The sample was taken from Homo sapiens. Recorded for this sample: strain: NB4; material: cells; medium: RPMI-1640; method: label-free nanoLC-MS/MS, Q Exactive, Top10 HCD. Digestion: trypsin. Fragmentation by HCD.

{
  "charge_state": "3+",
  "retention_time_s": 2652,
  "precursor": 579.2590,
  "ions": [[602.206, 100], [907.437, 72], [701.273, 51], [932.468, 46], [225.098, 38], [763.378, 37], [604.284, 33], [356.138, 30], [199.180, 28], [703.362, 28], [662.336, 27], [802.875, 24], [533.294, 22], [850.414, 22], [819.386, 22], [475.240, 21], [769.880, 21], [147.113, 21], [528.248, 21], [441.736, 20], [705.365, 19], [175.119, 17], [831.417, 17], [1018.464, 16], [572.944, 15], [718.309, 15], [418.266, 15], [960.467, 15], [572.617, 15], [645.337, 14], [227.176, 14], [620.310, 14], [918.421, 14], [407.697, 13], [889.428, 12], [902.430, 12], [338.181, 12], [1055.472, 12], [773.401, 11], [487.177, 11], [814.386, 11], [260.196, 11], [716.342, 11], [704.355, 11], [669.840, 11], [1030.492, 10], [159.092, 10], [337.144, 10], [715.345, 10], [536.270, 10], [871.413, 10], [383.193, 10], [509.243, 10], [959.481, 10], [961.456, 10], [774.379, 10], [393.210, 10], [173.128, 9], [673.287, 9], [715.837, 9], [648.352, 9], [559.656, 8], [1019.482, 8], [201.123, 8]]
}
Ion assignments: y1 +K at 147.11 | y2 +I at 260.20 | y4 +SA at 418.27 | y5 +D at 533.29 | y6 +Q[Deamidated] at 662.34 | y7 +T at 763.38 | y8 +S at 850.41 | y9 +G at 907.44 | b2 +SH at 225.10 | b3 +M at 356.14 | b4 +M at 487.18 | b5 +D at 602.21 | b6 +V at 701.27 | y4-NH3++ at 201.12 | y9-H2O at 889.43 | y10-NH3 at 1018.46 | y10-H2O++ at 509.24
What it could be:
* SHMMDVQGSTQ[Deamidated]DSAIK - firm, 99%
Mods: deamidation on Q11; Chemical formula: C69H114N20O28S2; Mass error: -0.1 ppm; Intensity explained: 42%; Bond coverage: 13 of 15; Taxon: Homo sapiens; Observed mass: 1734.755 Da; Order not fixed by the main ion series: S1-H2, S13-A14